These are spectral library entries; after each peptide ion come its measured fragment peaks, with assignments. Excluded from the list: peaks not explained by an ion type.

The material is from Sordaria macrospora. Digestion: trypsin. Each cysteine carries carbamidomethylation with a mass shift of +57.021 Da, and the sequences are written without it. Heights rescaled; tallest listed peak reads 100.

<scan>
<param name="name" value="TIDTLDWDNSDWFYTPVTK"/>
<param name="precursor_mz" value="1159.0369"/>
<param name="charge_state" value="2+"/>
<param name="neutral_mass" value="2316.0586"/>
<mz>187.1437 189.0868 197.1278 215.1388 217.0813 229.1180 230.1491 248.1598 298.1752 302.1128 312.1544 330.1651 347.2264 413.2015 417.1376 426.2698 431.2130 444.2807 445.1918 526.2831 527.3111 545.3285 641.3079 659.3232 708.3896 827.3882 845.3973 855.4583 1041.5450 1243.5858 1340.6124 1357.6384 1455.6345 1472.6790 1641.7229 1658.7329 1755.7114 1756.7317 1773.7866</mz>
<intensity>41 4 5 23 16 2 4 24 11 5 13 24 4 20 2 4 24 100 15 6 4 39 5 8 25 4 2 18 18 6 2 19 4 17 2 8 2 5 9</intensity>
<label>"a2" "int DT-CO" "b2-H2O" "b2" "int DT" "int ID" "y2-H2O" "y2" "int TPV" "int DW" "b3-H2O" "b3" "y3" "b4-H2O" "int DWD" "y4-H2O" "b4" "y4" "int DTLD" "b5-H2O" "y5-H2O" "y5" "b6-H2O" "b6" "y6" "b7-H2O" "b7" "y7" "y8" "y10" "y11-NH3" "y11" "y12-NH3" "y12" "y13-NH3" "y13" "b14-NH3" "y14-NH3" "y14"</label>
</scan>
Probability: 0.99

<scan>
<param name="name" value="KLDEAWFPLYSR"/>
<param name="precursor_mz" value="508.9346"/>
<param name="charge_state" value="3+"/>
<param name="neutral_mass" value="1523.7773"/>
<mz>120.0809 136.0752 158.0929 159.0914 175.1188 183.1494 211.1440 245.1268 262.1512 316.1138 357.2134 374.2066 407.2049 408.1886 425.2159 429.1986 486.2506 502.1913 538.2987 557.2916 635.3518 715.3779 725.3619 743.3728 782.4150</mz>
<intensity>65 4 1 16 6 12 8 5 3 4 2 1 1 3 26 3 2 3 24 10 100 7 4 18 5</intensity>
<label>"imm. F" "imm. Y" "y1-NH3" "imm. W" "y1" "int PL-CO" "int PL" "y2-NH3" "y2" "int DEA" "b3" "int PLY" "y3-H2O" "y3-NH3" "y3" "int LDEA" "b4" "int DEAW" "y4" "b5" "y5" "a6" "b6-H2O" "b6" "y6"</label>
</scan>
Probability: 0.99